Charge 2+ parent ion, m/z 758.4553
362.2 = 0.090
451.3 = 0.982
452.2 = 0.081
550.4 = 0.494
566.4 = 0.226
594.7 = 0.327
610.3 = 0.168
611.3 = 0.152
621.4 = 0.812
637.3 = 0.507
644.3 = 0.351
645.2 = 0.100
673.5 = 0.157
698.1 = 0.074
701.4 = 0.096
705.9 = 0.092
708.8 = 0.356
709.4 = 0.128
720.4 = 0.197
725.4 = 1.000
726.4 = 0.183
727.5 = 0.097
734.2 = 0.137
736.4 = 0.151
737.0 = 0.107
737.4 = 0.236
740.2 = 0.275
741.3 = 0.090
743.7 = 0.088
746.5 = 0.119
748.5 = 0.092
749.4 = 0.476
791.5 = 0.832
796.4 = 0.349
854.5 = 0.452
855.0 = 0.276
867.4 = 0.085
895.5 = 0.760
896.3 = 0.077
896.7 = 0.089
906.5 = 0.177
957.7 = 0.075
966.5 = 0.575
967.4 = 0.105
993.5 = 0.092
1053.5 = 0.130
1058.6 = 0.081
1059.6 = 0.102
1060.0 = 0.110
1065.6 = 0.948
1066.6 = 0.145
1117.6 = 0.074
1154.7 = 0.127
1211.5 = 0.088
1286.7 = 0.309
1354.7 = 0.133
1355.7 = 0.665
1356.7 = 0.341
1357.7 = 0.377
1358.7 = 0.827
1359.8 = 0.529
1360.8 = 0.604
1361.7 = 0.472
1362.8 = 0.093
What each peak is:
- y1 +K[TMTpro], 451.3
- y2 +V, 550.4
- y3 +A, 621.4
- b5, 895.5
- b6 +A, 966.5
- b7 +V, 1065.6
- a3, 610.3
- y1 13C, 452.2
- b6 13C, 967.4
- b7 13C, 1066.6
Proposed peptide: [TMTpro]-YGLEQAVK[TMTpro], 90%
Mods: a TMTpro tag on the N-terminus and a TMTpro tag on K8
Molecular formula: C57[13C]14H116N12[15N]4O19
Calculated monoisotopic mass: 1514.8954 Da
Mass error: +0.4 ppm
Matched intensity: 27%
Cleavages seen: 3 of 7
Neutral mass: 1514.896 Da

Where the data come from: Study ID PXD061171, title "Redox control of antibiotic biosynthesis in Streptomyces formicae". In terms of species, the sample is from Streptomyces formicae. Sample conditions: material: whole-cell biomass; medium: SFM agar; time: 5 days growth. The proteins had been digested by trypsin. Instrument = Orbitrap Eclipse; fragmentation = CID. Low-resolution MS/MS; allow 0.5 m/z on fragment masses.